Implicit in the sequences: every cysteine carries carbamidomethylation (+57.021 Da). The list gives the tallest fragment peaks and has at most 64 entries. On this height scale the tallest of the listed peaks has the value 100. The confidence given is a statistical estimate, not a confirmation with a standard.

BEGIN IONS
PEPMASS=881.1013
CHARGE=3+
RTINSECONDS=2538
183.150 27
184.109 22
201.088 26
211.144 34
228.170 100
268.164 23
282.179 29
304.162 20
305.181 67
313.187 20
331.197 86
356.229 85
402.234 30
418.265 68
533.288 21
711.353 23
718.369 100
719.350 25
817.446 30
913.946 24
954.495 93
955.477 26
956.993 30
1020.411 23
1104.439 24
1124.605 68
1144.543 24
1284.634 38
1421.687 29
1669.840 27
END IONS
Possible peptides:
  VKQMEAEGVTFHCGIHVGQDLSAK [almost certain]
Calculated monoisotopic mass: 2640.2788 Da
Share of listed intensity explained: 63%
Cleavages seen: 11 of 23
From protein: Glutamate synthase (NADH) small subunit (SAMN04488557_0568, A0A1I7MWK0)
Observed mass: 2640.282 Da
Identified fragments:
201.09	int EA
211.14	b2-NH3
228.17	b2
305.18	y3
356.23	b3
418.27	y4
533.29	y5
711.35	y13 2+
718.37	y7
817.45	y8
954.50	y9
1124.61	y11
1284.63	y12
1421.69	y13

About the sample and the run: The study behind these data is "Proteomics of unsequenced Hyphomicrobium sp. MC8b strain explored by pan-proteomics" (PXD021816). Sample species: Hyphomicrobium sp. MC8b. Digested with trypsin. Run on Q Exactive HF.